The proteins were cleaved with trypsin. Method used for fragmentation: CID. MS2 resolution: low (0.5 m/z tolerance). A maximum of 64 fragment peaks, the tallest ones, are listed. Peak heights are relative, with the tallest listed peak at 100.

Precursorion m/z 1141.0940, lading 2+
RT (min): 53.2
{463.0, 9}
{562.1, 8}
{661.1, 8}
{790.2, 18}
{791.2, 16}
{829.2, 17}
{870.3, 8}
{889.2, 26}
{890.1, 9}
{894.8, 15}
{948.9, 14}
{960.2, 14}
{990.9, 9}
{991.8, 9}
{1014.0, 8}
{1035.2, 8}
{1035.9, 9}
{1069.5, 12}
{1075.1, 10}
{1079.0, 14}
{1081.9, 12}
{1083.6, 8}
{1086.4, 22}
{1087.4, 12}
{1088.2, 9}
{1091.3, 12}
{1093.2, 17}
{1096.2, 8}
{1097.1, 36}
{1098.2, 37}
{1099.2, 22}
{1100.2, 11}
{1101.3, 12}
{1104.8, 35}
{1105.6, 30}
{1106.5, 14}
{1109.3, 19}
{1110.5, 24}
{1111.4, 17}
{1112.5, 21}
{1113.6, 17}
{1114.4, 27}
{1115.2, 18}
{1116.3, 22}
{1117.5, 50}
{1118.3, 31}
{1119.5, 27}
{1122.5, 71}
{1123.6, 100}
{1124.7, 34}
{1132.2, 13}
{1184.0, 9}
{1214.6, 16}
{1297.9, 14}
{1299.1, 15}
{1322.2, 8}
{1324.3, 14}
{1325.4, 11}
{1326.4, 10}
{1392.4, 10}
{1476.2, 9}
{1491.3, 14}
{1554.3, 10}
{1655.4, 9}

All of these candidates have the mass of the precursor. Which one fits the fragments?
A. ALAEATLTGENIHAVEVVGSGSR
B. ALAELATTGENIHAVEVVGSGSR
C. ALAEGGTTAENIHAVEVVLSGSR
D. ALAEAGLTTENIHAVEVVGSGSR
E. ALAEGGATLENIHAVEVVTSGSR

ALAEAGLTTENIHAVEVVGSGSR, listed as D. Matches among the b and y ions: 13 for A, 13 for B, 4 for C, 15 for D and 3 for E.

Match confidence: confident, 99%
Ions assigned:
  463.0 y5
  562.1 y6
  661.1 y7
  790.2 y8
  889.2 y9
  890.1 y9 isotope
  948.9 y19++
  960.2 y10
  1096.2 y22-H2O++
  1097.1 y11
  1132.2 precursor-H2O++
  1324.3 y13
  1325.4 y13 isotope
  1392.4 b14
  1554.3 y15
  1655.4 y16